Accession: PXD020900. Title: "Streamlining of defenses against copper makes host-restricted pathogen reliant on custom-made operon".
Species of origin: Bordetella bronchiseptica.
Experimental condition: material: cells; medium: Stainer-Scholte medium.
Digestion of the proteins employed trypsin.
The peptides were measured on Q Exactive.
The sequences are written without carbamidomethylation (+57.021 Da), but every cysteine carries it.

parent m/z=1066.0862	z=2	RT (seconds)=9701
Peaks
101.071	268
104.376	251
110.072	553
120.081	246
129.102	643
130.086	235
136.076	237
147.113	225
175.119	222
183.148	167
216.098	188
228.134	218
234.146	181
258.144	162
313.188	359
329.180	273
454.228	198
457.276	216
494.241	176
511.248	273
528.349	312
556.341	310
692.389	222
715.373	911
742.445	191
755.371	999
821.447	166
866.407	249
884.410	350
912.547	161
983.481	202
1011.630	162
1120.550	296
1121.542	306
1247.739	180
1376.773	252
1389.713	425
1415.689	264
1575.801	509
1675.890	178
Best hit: KTNLVSVGLVHVEPFGGYSK
Confidence: 99%
Elemental formula: C98H155N25O28 | Calculated monoisotopic mass: 2130.1473 Da | Intensity explained: 69% | Source protein: Lipoprotein, YaeC family (L490_4343, A0ABR4RLN1)
Annotated peaks:
immonium H	110.072
immonium F	120.081
y1-H2O	129.102
y1-NH3	130.086
immonium Y	136.076
y1	147.113
int. TN	216.098
int. NL	228.134
y2	234.146
int. TNL	329.180
y4	454.228
b4	457.276
y5	511.248
a5	528.349
b5	556.341
b7	742.445
y7	755.371
y8-H2O	866.407
y8	884.410
b9	912.547
y9	983.481
b10	1011.630
y10	1120.550
b12	1247.739
b13	1376.773
y13	1389.713
y15	1575.801